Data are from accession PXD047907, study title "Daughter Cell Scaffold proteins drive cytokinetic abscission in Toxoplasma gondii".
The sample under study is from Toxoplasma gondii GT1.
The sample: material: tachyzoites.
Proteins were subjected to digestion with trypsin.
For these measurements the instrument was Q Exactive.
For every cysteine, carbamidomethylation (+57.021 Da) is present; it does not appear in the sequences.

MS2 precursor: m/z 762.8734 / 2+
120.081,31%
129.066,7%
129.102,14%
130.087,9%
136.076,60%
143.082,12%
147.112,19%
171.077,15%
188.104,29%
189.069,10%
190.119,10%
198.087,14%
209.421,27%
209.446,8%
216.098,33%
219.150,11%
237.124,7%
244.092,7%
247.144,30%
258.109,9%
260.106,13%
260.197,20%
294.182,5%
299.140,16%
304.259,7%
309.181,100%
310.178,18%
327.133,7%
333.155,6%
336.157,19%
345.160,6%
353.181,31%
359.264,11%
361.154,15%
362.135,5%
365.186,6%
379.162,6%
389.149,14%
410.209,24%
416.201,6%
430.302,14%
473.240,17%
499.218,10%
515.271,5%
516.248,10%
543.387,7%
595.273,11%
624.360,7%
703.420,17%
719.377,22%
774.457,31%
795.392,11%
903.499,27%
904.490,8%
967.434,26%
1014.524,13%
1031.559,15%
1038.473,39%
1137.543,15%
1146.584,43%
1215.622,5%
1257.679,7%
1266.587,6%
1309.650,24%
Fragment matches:
ion	m/z
y1	147.112
y2	260.197
y3	359.264
y4	430.302
y5	543.387
y6	703.420
y7	774.457
y8	903.499
y9	1031.559
y10	1146.584
y11	1309.650
b2	216.098
b3	379.162
y1-18	129.102
y1-17	130.087
y9-17	1014.524
b2-18	198.087
b3-18	361.154
b3-17	362.135
a2	188.104
int. ACL	345.160
imm. Y	136.076
Top hit: NTYDQEACLAVLK - 99%
Chemical formula: C65H105N17O23S
Mass error: +2.1 ppm
Explained intensity: 40%